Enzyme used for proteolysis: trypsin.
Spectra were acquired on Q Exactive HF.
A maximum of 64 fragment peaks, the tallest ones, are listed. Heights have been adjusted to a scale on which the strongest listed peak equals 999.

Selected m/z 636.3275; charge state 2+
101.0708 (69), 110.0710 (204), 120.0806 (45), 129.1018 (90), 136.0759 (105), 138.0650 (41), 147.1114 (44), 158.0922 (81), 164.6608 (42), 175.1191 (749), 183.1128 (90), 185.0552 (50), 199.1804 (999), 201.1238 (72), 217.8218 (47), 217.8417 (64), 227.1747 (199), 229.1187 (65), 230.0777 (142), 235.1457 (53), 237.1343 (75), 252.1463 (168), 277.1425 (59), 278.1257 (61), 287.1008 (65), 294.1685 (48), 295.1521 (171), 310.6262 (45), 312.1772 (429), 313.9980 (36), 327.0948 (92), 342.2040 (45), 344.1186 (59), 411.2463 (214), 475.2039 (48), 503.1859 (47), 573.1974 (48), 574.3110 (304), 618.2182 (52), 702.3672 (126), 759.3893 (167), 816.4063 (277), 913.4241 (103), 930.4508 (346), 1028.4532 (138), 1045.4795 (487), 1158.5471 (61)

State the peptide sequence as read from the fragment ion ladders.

The precursor, m/z 636.3275 with charge state 2+, has neutral mass 1270.640 Da.

Series: y; read from: C-terminus; start: water plus a proton (19.018):
y1 175.1191: +156.1013 = R
y2 312.1772: +137.0581 = H
y3 411.2463: +99.0691 = V
y4 574.3110: +163.0647 = Y
y5 702.3672: +128.0562 = Q
y6 759.3893: +57.0221 = G
y7 816.4063: +57.0170 = G
y8 930.4508: +114.0445 = N
y9 1045.4795: +115.0287 = D
From the end of the y ladder to the whole peptide (MH+): 226.17 = tentatively L/I + L/I

Here is the b series, read from the N-terminus and starting from a proton (1.007):
b2 227.1747: +226.1674 = tentatively L/I + L/I
b3 342.2040: +115.0293 = D

Reading, N- to C-terminus: <226.1674>DNGGQYVHR (unresolved stretches are given as masses).

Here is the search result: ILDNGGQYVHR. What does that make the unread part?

Gap 226.1674 -> IL (226.168)
Its calculated mass is 1270.642 Da, and the precursor gives 1270.640.

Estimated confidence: confident, 99%
Interpreted peaks: 101.0708 imm. Q | 110.0710 imm. H | 136.0759 imm. Y | 158.0922 y1-NH3 | 175.1191 y1 | 199.1804 a2 | 201.1238 internal LD-CO | 227.1747 b2 | 229.1187 internal LD | 230.0777 internal DN | 237.1343 internal VH | 287.1008 internal DNG | 294.1685 y2-H2O | 295.1521 y2-NH3 | 312.1772 y2 | 342.2040 b3 | 344.1186 internal DNGG | 411.2463 y3 | 574.3110 y4 | 702.3672 y5 | 759.3893 y6 | 816.4063 y7 | 913.4241 y8-NH3 | 930.4508 y8 | 1028.4532 y9-NH3 | 1045.4795 y9